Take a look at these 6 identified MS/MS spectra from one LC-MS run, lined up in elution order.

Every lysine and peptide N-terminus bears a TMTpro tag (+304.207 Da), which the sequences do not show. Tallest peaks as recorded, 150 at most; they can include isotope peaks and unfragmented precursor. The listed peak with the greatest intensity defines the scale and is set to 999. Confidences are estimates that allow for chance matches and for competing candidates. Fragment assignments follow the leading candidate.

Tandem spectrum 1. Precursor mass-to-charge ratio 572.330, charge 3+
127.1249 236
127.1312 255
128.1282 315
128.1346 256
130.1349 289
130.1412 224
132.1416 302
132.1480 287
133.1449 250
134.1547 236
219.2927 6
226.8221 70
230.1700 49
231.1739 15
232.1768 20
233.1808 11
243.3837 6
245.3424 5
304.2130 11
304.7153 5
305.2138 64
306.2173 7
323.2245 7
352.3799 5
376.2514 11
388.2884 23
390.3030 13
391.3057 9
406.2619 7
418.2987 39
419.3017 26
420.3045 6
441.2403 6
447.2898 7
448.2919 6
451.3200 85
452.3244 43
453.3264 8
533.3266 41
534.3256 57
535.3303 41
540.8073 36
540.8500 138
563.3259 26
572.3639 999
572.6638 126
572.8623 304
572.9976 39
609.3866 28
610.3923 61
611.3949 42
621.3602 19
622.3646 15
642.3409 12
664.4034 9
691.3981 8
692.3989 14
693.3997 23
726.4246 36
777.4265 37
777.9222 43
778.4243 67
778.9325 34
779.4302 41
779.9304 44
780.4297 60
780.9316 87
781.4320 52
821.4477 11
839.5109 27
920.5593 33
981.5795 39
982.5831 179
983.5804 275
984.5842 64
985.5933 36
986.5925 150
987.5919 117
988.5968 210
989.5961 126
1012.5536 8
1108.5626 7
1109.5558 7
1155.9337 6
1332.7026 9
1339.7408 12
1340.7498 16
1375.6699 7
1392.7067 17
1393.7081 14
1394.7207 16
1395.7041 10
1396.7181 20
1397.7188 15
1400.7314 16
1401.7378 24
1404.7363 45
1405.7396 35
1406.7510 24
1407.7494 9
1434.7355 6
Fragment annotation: [(451.3200, "y1"), (304.2130, "y2++"), (1339.7408, "y9"), (376.2514, "b1"), (447.2898, "b2"), (534.3256, "b3"), (621.3602, "b4"), (1108.5626, "b8"), (305.2138, "cleaved tag"), (127.1249, "tag reporter"), (127.1312, "tag reporter"), (128.1282, "tag reporter"), (128.1346, "tag reporter"), (130.1349, "tag reporter"), (130.1412, "tag reporter"), (132.1416, "tag reporter"), (132.1480, "tag reporter"), (133.1449, "tag reporter"), (134.1547, "tag reporter"), (304.7153, "y2++ 13C"), (306.2173, "cleaved tag 13C"), (452.3244, "y1 13C"), (453.3264, "y1 13C2"), (535.3303, "b3 13C"), (622.3646, "b4 13C"), (1340.7498, "y9 13C")]
Peptide: AASSQMLDRK (0.90)
Mods: only the fixed ones; Chemical formula: C60[13C]14H129N17[15N]4O22S; Bonds covered: 6 of 9

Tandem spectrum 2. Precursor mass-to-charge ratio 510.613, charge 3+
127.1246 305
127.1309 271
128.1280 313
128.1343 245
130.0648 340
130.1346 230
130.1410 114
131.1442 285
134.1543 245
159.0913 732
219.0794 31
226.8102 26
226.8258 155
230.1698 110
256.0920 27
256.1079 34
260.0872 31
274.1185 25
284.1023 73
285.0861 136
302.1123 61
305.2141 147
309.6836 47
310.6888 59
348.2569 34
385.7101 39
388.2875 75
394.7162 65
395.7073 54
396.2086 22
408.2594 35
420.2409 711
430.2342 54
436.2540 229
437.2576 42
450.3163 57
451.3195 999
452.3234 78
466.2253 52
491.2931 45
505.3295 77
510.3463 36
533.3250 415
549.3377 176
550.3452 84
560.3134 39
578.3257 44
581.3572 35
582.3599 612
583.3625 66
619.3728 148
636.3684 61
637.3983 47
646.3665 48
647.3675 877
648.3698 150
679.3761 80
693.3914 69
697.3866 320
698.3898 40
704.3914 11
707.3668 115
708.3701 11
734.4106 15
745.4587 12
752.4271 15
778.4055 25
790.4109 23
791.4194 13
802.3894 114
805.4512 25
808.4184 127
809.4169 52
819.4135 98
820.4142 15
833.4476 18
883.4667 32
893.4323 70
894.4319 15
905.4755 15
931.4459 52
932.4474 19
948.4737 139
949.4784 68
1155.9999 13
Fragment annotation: [(451.3195, "y1"), (582.3599, "y2"), (697.3866, "y3"), (883.4667, "y4"), (420.2409, "b1"), (533.3250, "b2"), (647.3675, "b3"), (833.4476, "b4"), (948.4737, "b5"), (679.3761, "y3-H2O"), (931.4459, "b5-NH3"), (505.3295, "a2"), (619.3728, "a3"), (805.4512, "a4"), (274.1185, "internal WD-CO"), (302.1123, "internal WD"), (159.0913, "imm W"), (305.2141, "cleaved tag"), (127.1246, "tag reporter"), (127.1309, "tag reporter"), (128.1280, "tag reporter"), (128.1343, "tag reporter"), (130.1346, "tag reporter"), (130.1410, "tag reporter"), (131.1442, "tag reporter"), (134.1543, "tag reporter"), (452.3234, "y1 13C"), (583.3625, "y2 13C"), (648.3698, "b3 13C"), (698.3898, "y3 13C"), (932.4474, "b5-NH3 13C"), (949.4784, "b5 13C")]
Peptide: DINWDMK (0.99)
Mods: only the fixed ones; Chemical formula: C56[13C]14H110N12[15N]4O19S; Bonds covered: 6 of 6

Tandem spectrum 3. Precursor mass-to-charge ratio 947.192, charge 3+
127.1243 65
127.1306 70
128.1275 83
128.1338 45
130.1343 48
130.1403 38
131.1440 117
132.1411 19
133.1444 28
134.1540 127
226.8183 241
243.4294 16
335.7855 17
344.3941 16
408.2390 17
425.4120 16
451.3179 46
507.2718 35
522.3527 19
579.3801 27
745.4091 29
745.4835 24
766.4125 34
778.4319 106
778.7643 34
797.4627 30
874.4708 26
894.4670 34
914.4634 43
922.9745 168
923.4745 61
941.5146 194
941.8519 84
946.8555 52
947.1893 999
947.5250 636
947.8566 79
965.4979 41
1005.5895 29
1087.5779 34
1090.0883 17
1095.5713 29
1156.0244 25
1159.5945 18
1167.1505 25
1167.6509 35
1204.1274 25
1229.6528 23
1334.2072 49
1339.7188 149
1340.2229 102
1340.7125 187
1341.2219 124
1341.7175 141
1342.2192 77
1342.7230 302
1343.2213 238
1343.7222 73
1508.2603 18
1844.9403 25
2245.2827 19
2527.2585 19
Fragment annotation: [(451.3179, "y1"), (522.3527, "y2"), (579.3801, "y3"), (1167.1505, "y18++"), (778.4319, "y18+++"), (507.2718, "b2"), (766.4125, "b10++"), (1844.9403, "b13"), (922.9745, "b13++"), (1095.5713, "b16++"), (1159.5945, "b18++"), (1229.6528, "b8-NH3"), (914.4634, "b13-NH3++"), (941.5146, "precursor-NH3+++"), (947.1893, "precursor+++"), (127.1243, "tag reporter"), (127.1306, "tag reporter"), (128.1275, "tag reporter"), (128.1338, "tag reporter"), (130.1343, "tag reporter"), (130.1403, "tag reporter"), (131.1440, "tag reporter"), (132.1411, "tag reporter"), (133.1444, "tag reporter"), (134.1540, "tag reporter"), (778.7643, "y18+++ 13C"), (923.4745, "b13++ 13C"), (941.8519, "precursor-NH3+++ 13C"), (947.5250, "precursor+++ 13C"), (947.8566, "precursor+++ 13C2"), (1167.6509, "y18++ 13C")]
Peptide: SDLMPIREERPTDVVFAGAK (0.90)
Mods: only the fixed ones; Chemical formula: C113[13C]14H209N29[15N]4O37S; Bonds covered: 7 of 19

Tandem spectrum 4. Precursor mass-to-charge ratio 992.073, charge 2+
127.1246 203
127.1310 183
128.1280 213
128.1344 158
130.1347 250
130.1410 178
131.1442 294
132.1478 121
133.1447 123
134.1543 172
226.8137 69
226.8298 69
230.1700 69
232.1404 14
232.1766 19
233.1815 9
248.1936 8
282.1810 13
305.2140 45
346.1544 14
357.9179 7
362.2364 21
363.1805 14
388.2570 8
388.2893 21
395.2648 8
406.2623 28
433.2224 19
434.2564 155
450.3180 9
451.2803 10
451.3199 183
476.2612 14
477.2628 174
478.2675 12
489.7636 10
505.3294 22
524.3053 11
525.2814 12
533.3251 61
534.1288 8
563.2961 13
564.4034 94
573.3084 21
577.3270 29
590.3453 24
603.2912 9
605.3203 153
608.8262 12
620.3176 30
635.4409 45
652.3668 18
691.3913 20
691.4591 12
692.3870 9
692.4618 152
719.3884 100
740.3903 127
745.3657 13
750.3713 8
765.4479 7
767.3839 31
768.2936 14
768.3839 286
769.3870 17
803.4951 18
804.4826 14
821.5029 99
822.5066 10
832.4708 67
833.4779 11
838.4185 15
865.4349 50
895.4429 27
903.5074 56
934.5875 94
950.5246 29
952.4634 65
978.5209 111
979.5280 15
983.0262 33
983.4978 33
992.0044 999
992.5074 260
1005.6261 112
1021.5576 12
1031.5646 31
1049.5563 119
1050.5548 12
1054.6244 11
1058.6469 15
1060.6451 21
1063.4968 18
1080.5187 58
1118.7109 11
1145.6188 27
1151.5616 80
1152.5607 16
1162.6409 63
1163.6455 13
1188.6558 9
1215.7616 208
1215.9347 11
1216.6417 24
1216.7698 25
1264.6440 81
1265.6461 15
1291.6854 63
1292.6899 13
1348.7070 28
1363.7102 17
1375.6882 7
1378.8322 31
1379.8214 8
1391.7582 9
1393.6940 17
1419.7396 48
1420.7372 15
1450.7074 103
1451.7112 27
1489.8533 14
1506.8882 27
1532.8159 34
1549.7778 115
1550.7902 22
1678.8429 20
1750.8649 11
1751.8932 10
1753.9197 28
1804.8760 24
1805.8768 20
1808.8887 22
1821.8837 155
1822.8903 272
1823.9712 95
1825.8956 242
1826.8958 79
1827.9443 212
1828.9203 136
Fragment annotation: [(451.3199, "y1"), (564.4034, "y2"), (635.4409, "y3"), (692.4618, "y4"), (821.5029, "y5"), (934.5875, "y6"), (1005.6261, "y7"), (1118.7109, "y8"), (1215.7616, "y9"), (1378.8322, "y10"), (1506.8882, "y11"), (362.2364, "b1"), (477.2628, "b2"), (605.3203, "b3"), (768.3839, "b4"), (865.4349, "b5"), (978.5209, "b6"), (1049.5563, "b7"), (1162.6409, "b8"), (1291.6854, "b9"), (1348.7070, "b10"), (1419.7396, "b11"), (1532.8159, "b12"), (803.4951, "y5-H2O"), (804.4826, "y5-NH3"), (1489.8533, "y11-NH3"), (750.3713, "b4-H2O"), (1145.6188, "b8-NH3"), (577.3270, "a3"), (740.3903, "a4"), (950.5246, "a6"), (1021.5576, "a7"), (282.1810, "internal PIA"), (395.2648, "internal PIAL"), (524.3053, "internal PIALE"), (305.2140, "cleaved tag"), (127.1246, "tag reporter"), (127.1310, "tag reporter"), (128.1280, "tag reporter"), (128.1344, "tag reporter"), (130.1347, "tag reporter"), (130.1410, "tag reporter"), (131.1442, "tag reporter"), (132.1478, "tag reporter"), (133.1447, "tag reporter"), (134.1543, "tag reporter"), (478.2675, "b2 13C"), (769.3870, "b4 13C"), (822.5066, "y5 13C"), (979.5280, "b6 13C"), (1050.5548, "b7 13C"), (1163.6455, "b8 13C"), (1216.7698, "y9 13C"), (1292.6899, "b9 13C")]
Peptide: GDQYPIALEGALK (0.99)
Mods: only the fixed ones; Chemical formula: C78[13C]14H149N17[15N]4O26; Bonds covered: 12 of 12
Probably mixed in: EVGELAQGGAFGSIMGR/2 at m/z 992.02, with y2 232.1404, y3 363.1805, y4 476.2612, b2 533.3251, y5 563.2961, b3 590.3453, y6 620.3176, b4 719.3884, y7 767.3839, b5 832.4708, y8 838.4185, y9 895.4429, b6 903.5074, y10 952.4634, b7 1031.5646, y11 1080.5187, y12 1151.5616, b10 1216.6417, y13 1264.6440, b11 1363.7102, y14 1393.6940, b12 1420.7372, y15 1450.7074, y16 1549.7778, b15 1751.8932

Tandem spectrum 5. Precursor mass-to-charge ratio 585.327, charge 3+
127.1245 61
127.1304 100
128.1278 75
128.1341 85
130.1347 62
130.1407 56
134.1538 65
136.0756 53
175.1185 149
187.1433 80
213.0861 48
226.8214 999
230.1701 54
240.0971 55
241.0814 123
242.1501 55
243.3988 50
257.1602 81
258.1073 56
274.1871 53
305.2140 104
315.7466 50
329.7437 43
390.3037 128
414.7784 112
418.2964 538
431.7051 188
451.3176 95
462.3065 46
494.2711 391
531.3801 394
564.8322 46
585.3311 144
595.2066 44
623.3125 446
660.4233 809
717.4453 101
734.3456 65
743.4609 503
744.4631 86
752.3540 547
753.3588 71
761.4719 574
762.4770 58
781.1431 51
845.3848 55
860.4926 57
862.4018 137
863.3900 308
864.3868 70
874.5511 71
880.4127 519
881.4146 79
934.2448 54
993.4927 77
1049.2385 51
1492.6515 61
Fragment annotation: [(175.1185, "y1"), (274.1871, "y2"), (494.2711, "y4"), (623.3125, "y5"), (752.3540, "y6"), (880.4127, "y7"), (993.4927, "y8"), (418.2964, "b1"), (531.3801, "b2"), (660.4233, "b3"), (761.4719, "b4"), (874.5511, "b5"), (257.1602, "y2-NH3"), (734.3456, "y6-H2O"), (862.4018, "y7-H2O"), (863.3900, "y7-NH3"), (431.7051, "y7-H2O++"), (743.4609, "b4-H2O"), (390.3037, "a1"), (240.0971, "internal QE-H2O"), (242.1501, "internal LQ"), (258.1073, "internal QE"), (136.0756, "imm Y"), (305.2140, "cleaved tag"), (127.1245, "tag reporter"), (127.1304, "tag reporter"), (128.1278, "tag reporter"), (128.1341, "tag reporter"), (130.1347, "tag reporter"), (130.1407, "tag reporter"), (134.1538, "tag reporter"), (744.4631, "b4-H2O 13C"), (753.3588, "y6 13C"), (762.4770, "b4 13C"), (864.3868, "y7-NH3 13C"), (881.4146, "y7 13C")]
Peptide: LLETLQEEGYVR (0.99)
Mods: only the fixed ones; Chemical formula: C72[13C]7H129N17[15N]2O25; Bonds covered: 10 of 11

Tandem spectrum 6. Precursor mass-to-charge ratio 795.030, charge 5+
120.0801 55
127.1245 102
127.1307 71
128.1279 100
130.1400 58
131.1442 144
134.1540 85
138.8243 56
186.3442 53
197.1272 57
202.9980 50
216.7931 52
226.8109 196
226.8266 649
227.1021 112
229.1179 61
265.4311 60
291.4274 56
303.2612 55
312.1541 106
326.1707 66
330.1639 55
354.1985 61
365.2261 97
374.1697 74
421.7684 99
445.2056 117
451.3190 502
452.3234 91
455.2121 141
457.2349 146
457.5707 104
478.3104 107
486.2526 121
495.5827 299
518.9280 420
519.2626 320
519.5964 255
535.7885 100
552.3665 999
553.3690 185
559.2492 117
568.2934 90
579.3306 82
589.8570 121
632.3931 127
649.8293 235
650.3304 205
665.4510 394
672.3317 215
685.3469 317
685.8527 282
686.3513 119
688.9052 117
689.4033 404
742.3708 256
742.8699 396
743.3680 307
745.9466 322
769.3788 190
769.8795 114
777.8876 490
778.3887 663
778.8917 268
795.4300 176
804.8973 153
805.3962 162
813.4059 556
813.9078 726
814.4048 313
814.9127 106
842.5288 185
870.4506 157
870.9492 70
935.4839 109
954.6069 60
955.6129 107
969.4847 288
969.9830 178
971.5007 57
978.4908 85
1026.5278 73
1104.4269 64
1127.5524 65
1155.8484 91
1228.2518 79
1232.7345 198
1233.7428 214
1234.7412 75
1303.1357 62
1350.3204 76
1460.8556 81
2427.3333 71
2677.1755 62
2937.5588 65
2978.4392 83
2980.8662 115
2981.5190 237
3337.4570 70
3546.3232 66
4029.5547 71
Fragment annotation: [(451.3190, "y1"), (552.3665, "y2"), (665.4510, "y3"), (1232.7345, "y8"), (579.3306, "b2"), (354.1985, "b3++"), (971.5007, "b5"), (486.2526, "b5++"), (535.7885, "b6++"), (649.8293, "b8++"), (685.3469, "b9++"), (457.2349, "b9+++"), (742.3708, "b10++"), (777.8876, "b11++"), (518.9280, "b11+++"), (813.4059, "b12++"), (769.3788, "b11-NH3++"), (804.8973, "b12-NH3++"), (197.1272, "internal PV"), (227.1021, "internal PE"), (229.1179, "internal VE"), (312.1541, "internal LES-H2O"), (326.1707, "internal PVE"), (330.1639, "internal LES"), (374.1697, "internal PEF"), (445.2056, "internal PEFA"), (455.2121, "internal PVEE"), (559.2492, "internal PEFAN"), (568.2934, "internal PVEEL"), (672.3317, "internal PEFANL"), (120.0801, "imm F"), (127.1245, "tag reporter"), (127.1307, "tag reporter"), (128.1279, "tag reporter"), (130.1400, "tag reporter"), (131.1442, "tag reporter"), (134.1540, "tag reporter"), (452.3234, "y1 13C"), (457.5707, "b9+++ 13C"), (519.2626, "b11+++ 13C"), (519.5964, "b11+++ 13C2"), (553.3690, "y2 13C"), (650.3304, "b8++ 13C"), (685.8527, "b9++ 13C"), (686.3513, "b9++ 13C2"), (742.8699, "b10++ 13C"), (743.3680, "b10++ 13C2"), (769.8795, "b11-NH3++ 13C"), (778.3887, "b11++ 13C"), (778.8917, "b11++ 13C2"), (805.3962, "b12-NH3++ 13C"), (813.9078, "b12++ 13C"), (814.4048, "b12++ 13C2"), (814.9127, "b12++ 13C3"), (1233.7428, "y8 13C"), (1234.7412, "y8 13C2")]
Peptide: HHQTYVNNANAALESLPEFANLPVEELITK (0.90)
Mods: only the fixed ones; Chemical formula: C166[13C]14H282N42[15N]4O54; Bonds covered: 13 of 29

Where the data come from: The digesting enzyme was trypsin. The instrument in this experiment was Orbitrap Fusion Lumos.